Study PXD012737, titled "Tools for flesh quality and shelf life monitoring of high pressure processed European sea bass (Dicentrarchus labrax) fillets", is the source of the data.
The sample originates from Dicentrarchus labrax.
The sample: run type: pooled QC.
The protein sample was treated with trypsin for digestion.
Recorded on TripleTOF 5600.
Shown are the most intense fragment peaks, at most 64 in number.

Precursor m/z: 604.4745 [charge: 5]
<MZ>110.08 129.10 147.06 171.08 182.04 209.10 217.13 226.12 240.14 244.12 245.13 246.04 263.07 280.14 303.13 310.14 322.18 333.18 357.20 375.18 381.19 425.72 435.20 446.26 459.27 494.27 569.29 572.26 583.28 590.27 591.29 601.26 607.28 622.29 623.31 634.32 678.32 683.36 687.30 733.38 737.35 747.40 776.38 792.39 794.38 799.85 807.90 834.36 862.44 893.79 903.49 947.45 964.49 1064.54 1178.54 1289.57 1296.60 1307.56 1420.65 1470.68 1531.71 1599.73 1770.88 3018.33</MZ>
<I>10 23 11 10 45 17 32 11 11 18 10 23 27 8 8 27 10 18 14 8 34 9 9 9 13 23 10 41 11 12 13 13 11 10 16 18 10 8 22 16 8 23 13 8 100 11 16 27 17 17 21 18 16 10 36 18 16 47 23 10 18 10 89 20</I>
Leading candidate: DKINELHEWMC[Propionamide]QLESEKFDHMER 0.98
Modifications: propionamide on C11
Formula: C129H196N36O42S3
Theoretical neutral mass: 3017.3470 Da
Cleavages seen: 11 of 22
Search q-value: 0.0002
Protein: Troponin T type 3a (skeletal, fast) (tnnt3a, A0A8C4NRE8)
Order not fixed by the main ion series: D1-L6, E8-W9, C11-Q12, S15-K17, M21-R23
Fragment assignments: 435.20 y3 | 572.26 y4 | 687.30 y5 | 834.36 y6 | 1178.54 y9 | 1307.56 y10 | 1420.65 y11 | 357.20 b6++ | 425.72 b7++ | 583.28 b9++ | 1296.60 b10 | 799.85 b12++ | 209.10 y3-H2O++ | 1289.57 y10-H2O | 1531.71 y12-NH3 | 226.12 b2-H2O